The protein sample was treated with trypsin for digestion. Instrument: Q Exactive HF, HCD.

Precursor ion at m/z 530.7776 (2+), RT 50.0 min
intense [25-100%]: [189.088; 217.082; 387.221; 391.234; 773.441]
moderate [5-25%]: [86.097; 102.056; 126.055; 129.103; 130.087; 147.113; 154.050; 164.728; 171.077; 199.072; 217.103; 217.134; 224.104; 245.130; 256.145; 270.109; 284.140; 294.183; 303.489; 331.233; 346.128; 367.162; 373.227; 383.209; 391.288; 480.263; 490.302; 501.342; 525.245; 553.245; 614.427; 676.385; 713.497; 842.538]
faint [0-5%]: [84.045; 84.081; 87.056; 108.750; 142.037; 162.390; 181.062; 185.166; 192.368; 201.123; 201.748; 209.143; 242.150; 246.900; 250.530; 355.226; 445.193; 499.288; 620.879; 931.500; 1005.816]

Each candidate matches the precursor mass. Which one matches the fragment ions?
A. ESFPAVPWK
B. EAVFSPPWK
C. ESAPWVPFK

ESAPWVPFK, choice C. The b and y ions that match come to 3 for A, 2 for B and 9 for C.

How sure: 99%
Fragment ions: imm. E-H2O 84.045; imm. K-NH3 84.081; a1 102.056; y1-H2O 129.103; y1-NH3 130.087; y1 147.113; a2 189.088; b2-H2O 199.072; b2 217.082; PF-CO internal 217.134; PF internal 245.130; PW-CO internal 256.145; b3-H2O 270.109; PW internal 284.140; y2 294.183; b4-H2O 367.162; y3-H2O 373.227; PWV internal 383.209; y6++ 387.221; y3 391.234; PWVP internal 480.263; y4 490.302; b5-H2O 553.245; y5 676.385; y6 773.441; y8 931.500